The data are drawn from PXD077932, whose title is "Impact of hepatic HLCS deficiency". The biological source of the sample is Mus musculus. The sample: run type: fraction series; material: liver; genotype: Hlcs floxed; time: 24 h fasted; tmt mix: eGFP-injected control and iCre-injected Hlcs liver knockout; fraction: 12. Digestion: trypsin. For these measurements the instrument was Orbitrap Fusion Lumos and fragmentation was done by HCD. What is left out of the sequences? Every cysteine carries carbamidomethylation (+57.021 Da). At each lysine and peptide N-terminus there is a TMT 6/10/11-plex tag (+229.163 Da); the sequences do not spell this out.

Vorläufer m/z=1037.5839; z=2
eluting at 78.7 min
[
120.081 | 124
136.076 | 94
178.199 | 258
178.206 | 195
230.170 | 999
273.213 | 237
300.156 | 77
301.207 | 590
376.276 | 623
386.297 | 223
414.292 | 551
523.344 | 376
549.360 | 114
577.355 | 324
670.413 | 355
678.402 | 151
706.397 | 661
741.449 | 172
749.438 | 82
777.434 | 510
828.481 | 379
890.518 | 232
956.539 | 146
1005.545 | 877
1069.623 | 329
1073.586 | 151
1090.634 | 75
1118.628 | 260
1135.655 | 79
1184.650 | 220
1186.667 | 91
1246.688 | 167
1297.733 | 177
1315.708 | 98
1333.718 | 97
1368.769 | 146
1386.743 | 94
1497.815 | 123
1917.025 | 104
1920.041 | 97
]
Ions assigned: 376.276 [y1], 523.344 [y2], 670.413 [y3], 741.449 [y4], 828.481 [y5], 956.539 [y6], 1069.623 [y7], 1184.650 [y8], 1297.733 [y9], 1368.769 [y10], 1497.815 [y11], 301.207 [b1], 414.292 [b2], 577.355 [b3], 706.397 [b4], 777.434 [b5], 890.518 [b6], 1005.545 [b7], 1118.628 [b8], 1246.688 [b9], 1333.718 [b10], 1315.708 [b10-H2O], 1386.743 [b11-H2O], 273.213 [a1], 386.297 [a2], 549.360 [a3], 678.402 [a4], 749.438 [a5], 1090.634 [a8], 300.156 [int(ALD)], 120.081 [imm(F)], 136.076 [imm(Y)], 230.170 [intact tag]
Proposed peptides:
* ALYEALDLQSAFFK	high, 99%
Formula: C93[13C]8H154N18[15N]2O26
Precursor mass error: -1.0 ppm
Bonds covered: 13 of 13
Protein match: Farnesyl pyrophosphate synthase (Fdps, Q920E5)
Species: Mus musculus
Measured neutral mass: 2073.153 Da
Residues whose order the peaks leave open: none